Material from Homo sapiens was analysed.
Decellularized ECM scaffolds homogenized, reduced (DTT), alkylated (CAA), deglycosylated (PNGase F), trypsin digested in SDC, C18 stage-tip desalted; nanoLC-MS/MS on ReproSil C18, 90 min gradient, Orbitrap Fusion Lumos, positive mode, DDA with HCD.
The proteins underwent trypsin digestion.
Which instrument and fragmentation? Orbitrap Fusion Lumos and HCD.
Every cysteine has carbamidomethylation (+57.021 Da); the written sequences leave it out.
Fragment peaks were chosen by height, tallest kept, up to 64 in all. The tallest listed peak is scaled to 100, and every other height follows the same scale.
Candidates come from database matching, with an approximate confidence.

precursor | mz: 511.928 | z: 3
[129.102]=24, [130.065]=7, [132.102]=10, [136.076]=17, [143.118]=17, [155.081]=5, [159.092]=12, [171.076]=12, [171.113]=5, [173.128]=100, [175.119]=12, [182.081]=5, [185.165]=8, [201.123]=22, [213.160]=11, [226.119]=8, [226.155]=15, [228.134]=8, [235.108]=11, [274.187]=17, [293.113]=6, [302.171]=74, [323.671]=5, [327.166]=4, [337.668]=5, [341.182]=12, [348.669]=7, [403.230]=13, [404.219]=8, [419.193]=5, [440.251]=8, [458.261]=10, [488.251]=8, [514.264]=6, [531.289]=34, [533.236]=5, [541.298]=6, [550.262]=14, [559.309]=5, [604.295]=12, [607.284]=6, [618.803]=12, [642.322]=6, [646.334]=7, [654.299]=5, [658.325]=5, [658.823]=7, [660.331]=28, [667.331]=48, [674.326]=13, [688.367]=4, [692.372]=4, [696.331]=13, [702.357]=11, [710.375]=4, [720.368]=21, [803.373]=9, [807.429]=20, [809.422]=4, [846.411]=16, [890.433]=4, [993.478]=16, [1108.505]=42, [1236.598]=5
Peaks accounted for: y1 at 175.119 | y2 at 274.187 | y3 at 403.230 | y4 at 531.289 | y5 at 660.331 | y6 at 846.411 | y7 at 993.478 | y8 at 1108.505 | y9 at 1236.598 | y9++ at 618.803 | y10++ at 667.331 | b2 at 201.123 | b5 at 541.298 | b6 at 688.367 | y4-NH3 at 514.264 | y5-H2O at 642.322 | y10-H2O++ at 658.325 | y10-NH3++ at 658.823 | a2 at 173.128 | int(PK) at 226.155 | int(PKD) at 341.182 | int(PKDF) at 488.251 | int(PKDFW) at 674.326 | int(PKDFWE) at 803.373 | Imm-W at 159.092
Call: SLPKDFWEQEVR - very strong
Calculated monoisotopic mass: 1532.7623 Da; Share of listed intensity explained: 53%; From protein: Phosphoenolpyruvate carboxykinase [GTP], mitochondrial (PCK2, Q16822); Species: Homo sapiens; Precursor neutral mass: 1532.762 Da; Cleavage: one end was not made by the enzyme